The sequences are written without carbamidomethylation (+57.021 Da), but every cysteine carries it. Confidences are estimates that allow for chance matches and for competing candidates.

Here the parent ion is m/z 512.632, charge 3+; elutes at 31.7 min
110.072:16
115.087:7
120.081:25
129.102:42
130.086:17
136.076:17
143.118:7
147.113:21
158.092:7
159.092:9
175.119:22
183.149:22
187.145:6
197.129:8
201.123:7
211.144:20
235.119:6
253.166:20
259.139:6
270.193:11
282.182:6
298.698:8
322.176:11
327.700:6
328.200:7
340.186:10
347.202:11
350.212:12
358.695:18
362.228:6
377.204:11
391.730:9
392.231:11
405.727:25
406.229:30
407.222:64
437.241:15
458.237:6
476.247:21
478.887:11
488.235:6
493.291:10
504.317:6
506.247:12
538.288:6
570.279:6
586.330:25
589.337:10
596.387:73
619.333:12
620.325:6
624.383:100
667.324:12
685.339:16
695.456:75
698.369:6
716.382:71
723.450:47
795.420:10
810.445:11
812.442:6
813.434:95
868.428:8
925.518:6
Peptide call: LRPGSLVPPLETEK
Probability: 99%
Chemical formula: C69H118N18O21 | Cleavages seen: 8 of 13 | Protein's organism: Homo sapiens | Measured neutral mass: 1534.874 Da | Residues whose order the peaks leave open: L1-R2, P3-L6, T12-E13
What each peak is: {"y1-H2O": 129.102, "y1-NH3": 130.086, "y1": 147.113, "b3-H2O^2": 175.119, "int PL-CO": 183.149, "int VP": 197.129, "int SL": 201.123, "int PL": 211.144, "b2-NH3": 253.166, "b2": 270.193, "int PLE-H2O": 322.176, "int PLE": 340.186, "y6^2": 358.695, "b7^2": 362.228, "y3": 377.204, "y7^2": 407.222, "int PPLE": 437.241, "y4-H2O": 488.235, "b5-H2O": 493.291, "y4": 506.247, "int PPLET": 538.288, "int PLETE": 570.279, "a6": 596.387, "y5": 619.333, "b6": 624.383, "a7": 695.456, "y6-H2O": 698.369, "y6": 716.382, "b7": 723.450, "y7-H2O": 795.420, "y7": 813.434}

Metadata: In terms of species, the sample is from Homo sapiens. Recorded for this sample: strain: HEK293T; material: cells; treatment: paclitaxel (mitotic arrest); time: mitosis; medium: DMEM with 10% fetal bovine serum; extract: anti-FLAG immunoprecipitation, in-gel digest. The digest was prepared with trypsin. Data were collected with HCD fragmentation on Q Exactive HF.